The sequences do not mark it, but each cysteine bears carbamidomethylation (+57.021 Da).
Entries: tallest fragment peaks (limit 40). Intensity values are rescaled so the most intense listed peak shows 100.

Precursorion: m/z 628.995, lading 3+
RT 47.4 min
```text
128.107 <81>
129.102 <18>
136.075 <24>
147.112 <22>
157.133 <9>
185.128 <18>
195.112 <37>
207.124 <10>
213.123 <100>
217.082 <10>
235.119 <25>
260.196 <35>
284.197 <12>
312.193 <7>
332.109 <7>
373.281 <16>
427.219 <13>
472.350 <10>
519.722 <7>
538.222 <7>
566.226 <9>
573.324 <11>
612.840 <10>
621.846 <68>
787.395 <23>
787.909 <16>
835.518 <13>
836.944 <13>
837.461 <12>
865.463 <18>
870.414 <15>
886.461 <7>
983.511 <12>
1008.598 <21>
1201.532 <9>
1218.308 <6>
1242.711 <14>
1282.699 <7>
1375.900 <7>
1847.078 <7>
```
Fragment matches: 128.107 -> a1, 129.102 -> y1-H2O, 136.075 -> imm(Y), 147.112 -> y1, 185.128 -> a2, 195.112 -> b2-H2O, 207.124 -> internal-PH-CO, 213.123 -> b2, 217.082 -> internal-DT, 235.119 -> internal-PH, 260.196 -> y2, 284.197 -> a3, 312.193 -> b3, 332.109 -> internal-DTD, 373.281 -> y3, 427.219 -> b4, 472.350 -> y4, 573.324 -> y10++, 612.840 -> y11-H2O++, 621.846 -> y11++, 787.395 -> y14++, 836.944 -> y15++
Peptide candidates:
- [+42.0106]-LGVDTDPHTNTGYVIIK (confidence 99%)
Modifications: acetylation on the N-terminus
Formula: C84H133N21O28
Monoisotopic mass: 1883.9629 Da
Organism: Homo sapiens

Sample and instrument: The sample derives from Homo sapiens. The digest was prepared with trypsin. Acquired with HCD fragmentation.